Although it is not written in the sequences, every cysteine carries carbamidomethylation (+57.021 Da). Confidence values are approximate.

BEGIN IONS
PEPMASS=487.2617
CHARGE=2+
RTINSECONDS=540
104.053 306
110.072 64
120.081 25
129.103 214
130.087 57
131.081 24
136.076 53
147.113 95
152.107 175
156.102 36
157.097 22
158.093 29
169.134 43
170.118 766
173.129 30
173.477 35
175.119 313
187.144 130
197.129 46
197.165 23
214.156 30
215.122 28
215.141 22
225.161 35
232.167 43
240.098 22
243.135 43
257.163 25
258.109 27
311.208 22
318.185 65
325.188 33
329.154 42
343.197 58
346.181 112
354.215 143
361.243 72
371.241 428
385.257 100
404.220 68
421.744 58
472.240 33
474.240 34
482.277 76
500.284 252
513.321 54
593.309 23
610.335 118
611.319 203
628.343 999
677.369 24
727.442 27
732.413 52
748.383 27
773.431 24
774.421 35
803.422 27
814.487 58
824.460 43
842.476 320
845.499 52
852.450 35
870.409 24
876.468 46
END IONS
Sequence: MK[+86.0368]QEPVR
Assignment confidence: 90%
Modified residues: hydroxyisobutyrylation on K2; Chemical formula: C41H72N12O13S; Precursor mass error: +2.7 ppm; Explained intensity: 58%; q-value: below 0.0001; Order not shown by the fragments: P5-V6
Labelled peaks: {"628.343": "y5", "371.241": "y3", "842.476": "y6", "175.119": "y1", "104.053": "imm(M)", "500.284": "y4", "611.319": "y5-NH3", "354.215": "y3-NH3", "610.335": "y5-H2O", "346.181": "b2", "482.277": "y4-H2O", "318.185": "a2", "421.744": "y6++", "343.197": "internal-K[+86.0368]Q", "197.129": "internal-PV", "169.134": "internal-PV-CO", "824.460": "y6-H2O", "329.154": "b2-NH3", "474.240": "b3", "472.240": "internal-K[+86.0368]QE", "158.093": "y1-NH3", "258.109": "internal-QE", "257.163": "y2-NH3", "240.098": "internal-QE-H2O"}

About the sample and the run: Species of origin: Mus musculus. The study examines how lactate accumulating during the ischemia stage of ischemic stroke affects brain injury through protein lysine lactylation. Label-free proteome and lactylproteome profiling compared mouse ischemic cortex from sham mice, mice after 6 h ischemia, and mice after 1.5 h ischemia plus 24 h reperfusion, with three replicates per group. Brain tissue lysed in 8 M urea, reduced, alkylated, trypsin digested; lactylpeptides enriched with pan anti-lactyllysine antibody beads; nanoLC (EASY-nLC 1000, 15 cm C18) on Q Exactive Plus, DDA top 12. Proteins were cut into peptides with trypsin. Instrument = Q Exactive Plus; fragmentation = HCD.